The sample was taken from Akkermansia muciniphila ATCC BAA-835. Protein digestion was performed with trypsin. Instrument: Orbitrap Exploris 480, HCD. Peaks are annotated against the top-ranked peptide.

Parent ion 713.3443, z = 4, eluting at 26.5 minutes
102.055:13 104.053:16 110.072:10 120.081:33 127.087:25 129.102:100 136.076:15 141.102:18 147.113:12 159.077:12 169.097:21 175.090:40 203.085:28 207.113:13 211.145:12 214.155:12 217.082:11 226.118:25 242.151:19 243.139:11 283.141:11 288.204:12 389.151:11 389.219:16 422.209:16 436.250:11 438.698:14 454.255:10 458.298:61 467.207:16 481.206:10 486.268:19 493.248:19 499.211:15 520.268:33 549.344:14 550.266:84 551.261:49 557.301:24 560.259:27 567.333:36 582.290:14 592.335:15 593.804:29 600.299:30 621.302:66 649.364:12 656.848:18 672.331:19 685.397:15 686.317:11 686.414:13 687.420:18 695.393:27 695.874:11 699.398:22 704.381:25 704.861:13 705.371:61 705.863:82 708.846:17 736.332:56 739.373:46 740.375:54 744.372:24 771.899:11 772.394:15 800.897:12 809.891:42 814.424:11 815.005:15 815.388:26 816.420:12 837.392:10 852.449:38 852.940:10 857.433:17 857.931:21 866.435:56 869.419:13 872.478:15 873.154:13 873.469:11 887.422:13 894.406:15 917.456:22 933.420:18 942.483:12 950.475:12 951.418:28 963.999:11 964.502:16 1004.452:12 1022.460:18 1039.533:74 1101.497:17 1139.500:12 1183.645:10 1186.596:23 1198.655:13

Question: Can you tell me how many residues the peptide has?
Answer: Its length is 27 residues.

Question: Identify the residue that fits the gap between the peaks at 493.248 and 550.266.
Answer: The spacing of 57.018 matches glycine (G), whose residue mass is 57.021.

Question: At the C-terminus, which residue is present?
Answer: The residue is lysine (K).

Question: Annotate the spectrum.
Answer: y1 = 147.113 | y3 = 422.209 | y4 = 493.248 | y5 = 550.266 | y6 = 621.302 | y7 = 736.332 | y8 = 837.392 | y9 = 894.406 | y10 = 951.418 | y11 = 1022.460 | y12²⁺ = 560.259 | b2 = 203.085 | b4 = 389.151 | b13²⁺ = 744.372 | b14²⁺ = 809.891 | b15²⁺ = 866.435 | b17²⁺ = 950.475 | y1-H2O = 129.102 | y5-CH4SO = 486.268 | y7-CH4SO = 672.331 | y9-H2O²⁺ = 438.698 | y10-CH4SO = 887.422 | y10-H2O = 933.420 | y10-H2O²⁺ = 467.207 | y11-H2O = 1004.452 | y12-H2O = 1101.497 | y12-H2O²⁺ = 551.261 | b14-H2O²⁺ = 800.897 | b15-H2O²⁺ = 857.433 | b15-NH3²⁺ = 857.931 | a2 = 175.090 | precursor-H2O⁴⁺ = 708.846 | internal PAG = 226.118 | internal PAGG = 283.141 | immonium E = 102.055 | immonium M = 104.053

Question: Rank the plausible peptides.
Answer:
1. AMADANKIKWQTEMLPAGGTDAGAM[+15.9949]QK | confident, 99%

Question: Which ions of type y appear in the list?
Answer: y1, y3, y4, y5, y6, y7, y8, y9, y10, y11 and y12.

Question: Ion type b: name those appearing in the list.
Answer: b2, b4, b13, b14, b15 and b17.